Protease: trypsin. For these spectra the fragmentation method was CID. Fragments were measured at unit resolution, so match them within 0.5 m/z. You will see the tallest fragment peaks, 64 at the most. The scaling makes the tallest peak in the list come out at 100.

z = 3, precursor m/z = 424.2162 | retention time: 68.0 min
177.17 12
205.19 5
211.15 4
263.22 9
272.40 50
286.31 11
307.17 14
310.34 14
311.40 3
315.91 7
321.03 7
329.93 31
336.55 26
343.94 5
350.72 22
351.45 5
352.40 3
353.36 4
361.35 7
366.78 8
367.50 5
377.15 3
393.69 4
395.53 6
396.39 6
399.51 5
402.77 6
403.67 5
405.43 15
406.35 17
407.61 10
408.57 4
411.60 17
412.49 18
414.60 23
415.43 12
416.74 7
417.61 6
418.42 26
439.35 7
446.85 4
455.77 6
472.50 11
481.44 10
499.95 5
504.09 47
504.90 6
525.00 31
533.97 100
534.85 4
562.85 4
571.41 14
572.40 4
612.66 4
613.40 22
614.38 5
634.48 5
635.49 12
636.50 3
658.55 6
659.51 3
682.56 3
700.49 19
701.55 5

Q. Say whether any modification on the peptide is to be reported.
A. Yes. What should be reported: propionamide on C7.

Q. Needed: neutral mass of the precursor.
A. 1269.627 Da [(m/z − 1.00728) × 3].

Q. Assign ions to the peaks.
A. {"310.34": "y2", "439.35": "y3", "613.40": "y4", "700.49": "y5", "350.72": "y5^2", "407.61": "y6^2", "533.97": "y8^2", "405.43": "y9^3", "205.19": "b2", "361.35": "b3", "571.41": "b5", "286.31": "b5^2", "658.55": "b6", "329.93": "b6^2", "481.44": "b8^2", "525.00": "y8-H2O^2", "472.50": "b8-H2O^2", "177.17": "a2", "418.42": "p-H2O^3", "572.40": "b5 M+1", "614.38": "y4 M+1", "659.51": "b6 M+1", "701.55": "y5 M+1"}

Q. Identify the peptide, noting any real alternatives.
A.
* GFRPLSC[+71.0371]EYK 90%

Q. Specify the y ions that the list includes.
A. y2, y3, y4, y5, y6, y8 and y9.